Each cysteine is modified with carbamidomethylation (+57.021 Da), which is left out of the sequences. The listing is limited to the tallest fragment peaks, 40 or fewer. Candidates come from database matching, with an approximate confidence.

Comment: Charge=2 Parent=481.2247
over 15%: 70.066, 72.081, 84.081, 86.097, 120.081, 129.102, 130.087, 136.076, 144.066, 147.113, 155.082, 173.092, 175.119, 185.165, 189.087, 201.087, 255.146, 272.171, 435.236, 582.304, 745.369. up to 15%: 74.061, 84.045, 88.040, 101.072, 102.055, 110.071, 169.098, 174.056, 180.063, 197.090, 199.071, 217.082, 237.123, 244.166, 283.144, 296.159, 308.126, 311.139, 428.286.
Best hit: DTYFYPR [99%]
PTMs: none
Monoisotopic mass: 960.4341 Da
Intensity explained: 48%
Cleavages seen: 5 of 6
Residues whose order the peaks leave open: D1-T2
Labelled peaks:
y1+: 175.119
y2+: 272.171
y3+: 435.236
y4+: 582.304
y5+: 745.369
b2+: 217.082
y2-NH3+: 255.146
y4-NH3++: 283.144
b2-H2O+: 199.071
a1+: 88.040
a2+: 189.087
internal YF: 311.139
imm. P: 70.066
imm. T: 74.061
imm. F: 120.081
imm. Y: 136.076

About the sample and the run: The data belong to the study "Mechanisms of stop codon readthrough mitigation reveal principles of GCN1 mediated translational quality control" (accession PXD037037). Organisms in this study: Caenorhabditis elegans and Homo sapiens. The protease used was trypsin. The measurements used Q Exactive HF as the mass spectrometer and HCD for fragmentation.